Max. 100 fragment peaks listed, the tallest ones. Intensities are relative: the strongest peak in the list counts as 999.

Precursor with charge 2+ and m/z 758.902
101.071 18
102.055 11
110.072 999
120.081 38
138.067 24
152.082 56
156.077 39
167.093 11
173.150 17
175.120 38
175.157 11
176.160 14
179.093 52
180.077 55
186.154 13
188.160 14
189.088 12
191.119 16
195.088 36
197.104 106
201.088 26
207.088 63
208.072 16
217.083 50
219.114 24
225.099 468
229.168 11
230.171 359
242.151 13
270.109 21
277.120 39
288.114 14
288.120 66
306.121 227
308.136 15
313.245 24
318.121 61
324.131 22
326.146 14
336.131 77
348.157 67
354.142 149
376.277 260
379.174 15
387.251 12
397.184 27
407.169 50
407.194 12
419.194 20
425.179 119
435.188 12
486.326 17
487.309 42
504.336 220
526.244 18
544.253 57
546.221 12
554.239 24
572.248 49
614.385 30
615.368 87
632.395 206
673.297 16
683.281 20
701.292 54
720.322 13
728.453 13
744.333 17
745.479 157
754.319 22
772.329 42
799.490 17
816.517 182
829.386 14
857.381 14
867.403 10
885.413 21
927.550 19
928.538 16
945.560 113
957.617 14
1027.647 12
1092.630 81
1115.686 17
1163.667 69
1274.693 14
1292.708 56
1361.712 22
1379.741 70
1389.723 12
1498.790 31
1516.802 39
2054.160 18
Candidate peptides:
1. HSEAFEALQQK[+229.1629] (very high, 99%)
Modified residues: a TMT 6/10/11-plex tag on K11 | Molecular formula: C64[13C]4H106N17[15N]O21 | Calculated mass: 1515.7884 Da | Cleavages seen: 10 of 10 | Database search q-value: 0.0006 | Source protein: Cytoskeleton-associated protein 4 (CKAP4, Q07065) | Measured neutral mass: 1515.789 Da
Peak identities: [(101.071, "Q immonium"), (102.055, "E immonium"), (110.072, "H immonium"), (120.081, "F immonium"), (189.088, "int. SE-CO"), (191.119, "int. AF-CO"), (197.104, "a2"), (201.088, "int. EA"), (207.088, "b2-H2O"), (217.083, "int. SE"), (219.114, "int. AF"), (225.099, "b2"), (230.171, "tag ion"), (242.151, "int. LQ"), (270.109, "int. SEA-H2O"), (277.120, "int. FE"), (288.120, "int. SEA"), (326.146, "a3"), (336.131, "b3-H2O"), (348.157, "int. EAF"), (354.142, "b3"), (376.277, "y1"), (397.184, "a4"), (407.169, "b4-H2O"), (419.194, "int. AFEA"), (425.179, "b4"), (435.188, "int. SEAF"), (486.326, "y2-H2O"), (487.309, "y2-NH3"), (504.336, "y2"), (544.253, "a5"), (554.239, "b5-H2O"), (572.248, "b5"), (614.385, "y3-H2O"), (615.368, "y3-NH3"), (632.395, "y3"), (673.297, "a6"), (683.281, "b6-H2O"), (701.292, "b6"), (728.453, "y4-NH3"), (744.333, "a7"), (745.479, "y4"), (754.319, "b7-H2O"), (772.329, "b7"), (799.490, "y5-NH3"), (816.517, "y5"), (867.403, "b8-H2O"), (885.413, "b8"), (927.550, "y6-H2O"), (928.538, "y6-NH3"), (945.560, "y6"), (1092.630, "y7"), (1163.667, "y8"), (1274.693, "y9-H2O"), (1292.708, "y9"), (1379.741, "y10"), (1516.802, "p")]

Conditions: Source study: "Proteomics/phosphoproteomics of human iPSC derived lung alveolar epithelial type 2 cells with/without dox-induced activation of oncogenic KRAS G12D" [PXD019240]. The biological source of the sample is Homo sapiens. Recorded for this sample: strain: iPSC line with NKX2-1 GFP and SFTPC tdTomato reporters; material: iPSC-derived alveolar epithelial type 2 cells; genotype: doxycycline-inducible KRAS G12D in AAVS1; extract: whole proteome; tmt mix: doxycycline vs vehicle. Proteins were proteolysed with trypsin. Instrument = Q Exactive HF-X. Note that fragments of known charge are reported as if singly charged.